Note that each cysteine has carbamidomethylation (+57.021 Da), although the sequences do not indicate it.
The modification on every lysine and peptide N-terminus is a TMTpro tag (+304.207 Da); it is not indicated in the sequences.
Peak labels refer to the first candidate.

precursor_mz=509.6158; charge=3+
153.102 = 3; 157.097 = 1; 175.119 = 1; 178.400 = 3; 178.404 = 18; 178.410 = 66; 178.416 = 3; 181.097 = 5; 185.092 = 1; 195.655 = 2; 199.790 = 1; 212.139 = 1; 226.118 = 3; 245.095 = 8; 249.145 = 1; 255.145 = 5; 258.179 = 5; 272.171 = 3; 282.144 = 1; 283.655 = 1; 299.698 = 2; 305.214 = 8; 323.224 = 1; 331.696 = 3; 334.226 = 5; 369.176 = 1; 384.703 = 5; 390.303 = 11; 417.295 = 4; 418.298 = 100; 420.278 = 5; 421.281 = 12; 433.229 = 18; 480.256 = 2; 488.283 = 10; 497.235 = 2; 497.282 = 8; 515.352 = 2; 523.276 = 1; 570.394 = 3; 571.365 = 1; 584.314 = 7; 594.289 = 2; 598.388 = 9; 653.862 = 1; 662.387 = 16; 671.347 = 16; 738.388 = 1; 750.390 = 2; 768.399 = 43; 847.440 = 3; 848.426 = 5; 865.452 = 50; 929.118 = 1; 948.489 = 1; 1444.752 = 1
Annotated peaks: y1 +R = 175.12, y2 +P = 272.17, y4 +PQ = 497.28, y4++ = 249.15, y5 +S = 584.31, y6 +S = 671.35, y7 +P = 768.40, y7++ = 384.70, y8 +P = 865.45, y8++ = 433.23, b1 +I = 418.30, b2 +P = 515.35, b3 +M[+15.9949] = 662.39, y2-NH3 = 255.15, y4-NH3 = 480.26, y5-H2O++ = 283.66, y7-H2O = 750.39, y8-H2O = 847.44, y8-NH3 = 848.43, y9-CH4SO = 948.49, b3-CH4SO = 598.39, a1 = 390.30, precursor-CH4SO+++ = 488.28, int. PS-CO = 157.10, int. PS = 185.09, int. PQ = 226.12, int. PM[+15.9949] = 245.10, int. PPS = 282.14, int. PPSS = 369.18, int. PSSPQ = 497.24, int. PPSSPQ = 594.29, whole tag = 305.21
Call: IPM[+15.9949]PPSSPQPR (99%)
PTMs: oxidation on M3 | Molecular formula: C61[13C]7H112N16[15N]2O19S | Theoretical neutral mass: 1525.8247 Da | Precursor mass error: +0.5 ppm | Explained intensity: 70% | Backbone bonds with an ion: 9 of 10 | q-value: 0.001 | Order taken from the database: P8-Q9

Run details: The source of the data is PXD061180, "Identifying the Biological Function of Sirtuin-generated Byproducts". Taxonomy: Homo sapiens. HCT116 NP-40 lysates treated 30 min with 1 mM metabolite or water, heated 48-58 °C, soluble fraction pooled, SP3 trypsin/LysC digestion, TMTpro labelling, basic RP fractionation (12 fractions), nanoLC-MS/MS on Orbitrap Fusion Lumos, HCD MS2. Sample details: strain: HCT116; material: cell lysate; extract: soluble fraction after 48-58 °C heat gradient; multiplexed treatments: water control, O-acetyl-ADP-ribose, ADP-ribose, nicotinamide, NAD, AMP (1 mM each). The peptides come from proteins digested with trypsin. For these measurements the instrument was Orbitrap Fusion Lumos and fragmentation was done by HCD.